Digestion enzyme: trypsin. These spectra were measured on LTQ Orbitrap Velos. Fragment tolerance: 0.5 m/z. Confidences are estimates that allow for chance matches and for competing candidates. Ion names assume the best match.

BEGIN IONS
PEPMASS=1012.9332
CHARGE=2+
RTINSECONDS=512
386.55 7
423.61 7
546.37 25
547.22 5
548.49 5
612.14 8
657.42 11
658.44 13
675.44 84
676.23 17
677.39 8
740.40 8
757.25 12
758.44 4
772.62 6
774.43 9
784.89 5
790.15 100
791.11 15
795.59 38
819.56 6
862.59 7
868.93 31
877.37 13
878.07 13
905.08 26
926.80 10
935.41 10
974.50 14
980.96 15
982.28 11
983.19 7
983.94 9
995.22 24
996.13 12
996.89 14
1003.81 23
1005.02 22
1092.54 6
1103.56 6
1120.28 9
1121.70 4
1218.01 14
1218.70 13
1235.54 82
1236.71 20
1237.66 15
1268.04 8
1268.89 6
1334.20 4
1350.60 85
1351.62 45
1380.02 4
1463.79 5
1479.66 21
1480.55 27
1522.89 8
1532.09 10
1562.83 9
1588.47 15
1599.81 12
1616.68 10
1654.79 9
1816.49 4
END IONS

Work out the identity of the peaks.
546.37 [y(4)], 675.44 [y(5) +E], 784.89 [y(13)(2+)], 757.25 [b(6)], 1235.54 [b(10)], 1350.60 [b(11) +D], 1479.66 [b(12) +E], 1616.68 [b(13) +H], 877.37 [b(14)(2+) +H], 657.42 [y(5)-18], 658.44 [y(5)-17], 740.40 [b(6)-17], 974.50 [b(8)-17], 1103.56 [b(9)-17], 1092.54 [a(9)], 1003.81 [p-18(2+)], 547.22 [y(4) isotope], 758.44 [b(6) isotope], 1236.71 [b(10) isotope], 1351.62 [b(11) isotope]

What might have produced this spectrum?
1. RHYNGEAYEDDEHHPR (near certain, 99%)

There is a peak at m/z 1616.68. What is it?
It is b(13) at m/z 1616.68: the first 13 residues (RHYNGEAYEDDEH), charge 1+.

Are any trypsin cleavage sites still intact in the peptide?
1 (after R1).

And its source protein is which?
DnaJ homolog subfamily A member 1 (DNAJA1, P31689), residues 374 to 389.

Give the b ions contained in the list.
b6, b10, b11, b12, b13 and b14.